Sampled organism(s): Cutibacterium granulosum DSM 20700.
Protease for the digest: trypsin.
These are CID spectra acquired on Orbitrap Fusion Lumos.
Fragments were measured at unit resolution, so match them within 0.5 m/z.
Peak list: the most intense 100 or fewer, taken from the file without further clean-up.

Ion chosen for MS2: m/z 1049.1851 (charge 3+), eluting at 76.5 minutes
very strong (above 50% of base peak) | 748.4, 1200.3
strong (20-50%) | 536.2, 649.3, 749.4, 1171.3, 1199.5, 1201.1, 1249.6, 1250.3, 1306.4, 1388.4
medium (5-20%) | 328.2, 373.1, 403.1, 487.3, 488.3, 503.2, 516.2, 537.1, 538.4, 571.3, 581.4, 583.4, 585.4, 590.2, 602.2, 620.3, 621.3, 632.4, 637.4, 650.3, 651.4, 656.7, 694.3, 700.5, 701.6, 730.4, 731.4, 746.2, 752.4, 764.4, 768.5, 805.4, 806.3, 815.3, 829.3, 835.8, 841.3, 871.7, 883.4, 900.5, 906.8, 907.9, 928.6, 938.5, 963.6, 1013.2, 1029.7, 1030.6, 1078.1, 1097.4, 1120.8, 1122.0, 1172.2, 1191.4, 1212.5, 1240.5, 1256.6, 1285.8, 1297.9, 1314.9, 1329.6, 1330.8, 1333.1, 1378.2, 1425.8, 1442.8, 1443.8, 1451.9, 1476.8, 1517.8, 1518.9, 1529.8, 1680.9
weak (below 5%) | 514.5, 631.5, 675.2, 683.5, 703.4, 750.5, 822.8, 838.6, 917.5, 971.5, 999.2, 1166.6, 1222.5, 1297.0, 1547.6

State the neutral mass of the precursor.
By the relation M = (m/z − 1.00728) × 3, M is 3144.533 Da.

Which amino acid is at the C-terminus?
That is arginine (R).

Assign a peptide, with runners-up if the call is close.
DEQYLVGTSEVALAAFHSGEILDDAELPR, firm

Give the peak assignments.
373.1 b3; 514.5 y4; 536.2 b4; 537.1 b4 isotope; 581.4 y16³⁺; 585.4 y5; 621.3 a5; 649.3 b5; 700.5 y6; 748.4 b6; 749.4 b6 isotope; 805.4 b7; 815.3 y7; 835.8 y15²⁺; 928.6 y8; 1120.8 y21²⁺; 1171.3 y22²⁺; 1199.5 y23²⁺; 1249.6 y24²⁺; 1314.9 y12; 1451.9 y13; 1476.8 b14; 1529.8 b15-H2O

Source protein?
Serine--tRNA ligase (serS, A0A9X5R0N1), residues 223 to 251.

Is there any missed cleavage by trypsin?
Zero missed sites.